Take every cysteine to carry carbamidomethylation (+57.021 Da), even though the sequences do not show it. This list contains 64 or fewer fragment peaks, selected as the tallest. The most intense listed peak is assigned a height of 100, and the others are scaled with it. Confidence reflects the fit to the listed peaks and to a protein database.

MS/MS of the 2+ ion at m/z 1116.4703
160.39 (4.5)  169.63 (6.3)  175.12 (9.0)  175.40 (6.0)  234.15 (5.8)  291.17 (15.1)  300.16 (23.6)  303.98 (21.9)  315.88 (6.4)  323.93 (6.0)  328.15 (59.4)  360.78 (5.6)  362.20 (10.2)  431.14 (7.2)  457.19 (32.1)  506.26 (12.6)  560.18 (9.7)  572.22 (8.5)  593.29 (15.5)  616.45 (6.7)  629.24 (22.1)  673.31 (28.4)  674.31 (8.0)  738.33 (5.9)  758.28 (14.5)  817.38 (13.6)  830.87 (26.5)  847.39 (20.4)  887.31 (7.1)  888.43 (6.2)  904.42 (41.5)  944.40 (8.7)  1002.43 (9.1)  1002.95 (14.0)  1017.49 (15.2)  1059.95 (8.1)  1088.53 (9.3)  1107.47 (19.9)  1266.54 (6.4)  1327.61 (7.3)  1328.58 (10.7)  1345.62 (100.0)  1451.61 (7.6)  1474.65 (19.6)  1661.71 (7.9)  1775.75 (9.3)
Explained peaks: [(234.15, "y2"), (291.17, "y3"), (362.20, "y4"), (506.26, "y6"), (593.29, "y7"), (817.38, "y9"), (904.42, "y10"), (1017.49, "y11"), (1088.53, "y12"), (1345.62, "y14"), (673.31, "y14²⁺"), (1474.65, "y15"), (830.87, "y17²⁺"), (1775.75, "y18"), (1002.43, "y20²⁺"), (1059.95, "y21²⁺"), (328.15, "b3"), (457.19, "b4"), (572.22, "b5"), (629.24, "b6"), (758.28, "b7"), (887.31, "b8"), (1327.61, "y14-H2O"), (1328.58, "y14-NH3"), (944.40, "y19-NH3²⁺"), (300.16, "a3"), (1107.47, "p-H2O²⁺")]
Candidates, best first:
1. [Acetyl]-ADVEDGEEPCALSSHSGSAGSK | very strong
PTMs: acetylation on the N-terminus
Formula: C88H138N26O40S
Bonds covered: 17 of 21
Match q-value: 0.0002

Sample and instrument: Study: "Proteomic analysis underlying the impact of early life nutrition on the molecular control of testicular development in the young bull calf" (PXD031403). The sample originates from Bos taurus. Sample conditions: material: testes parenchyma. The proteins underwent trypsin digestion. Run on Q Exactive, fragmented with HCD.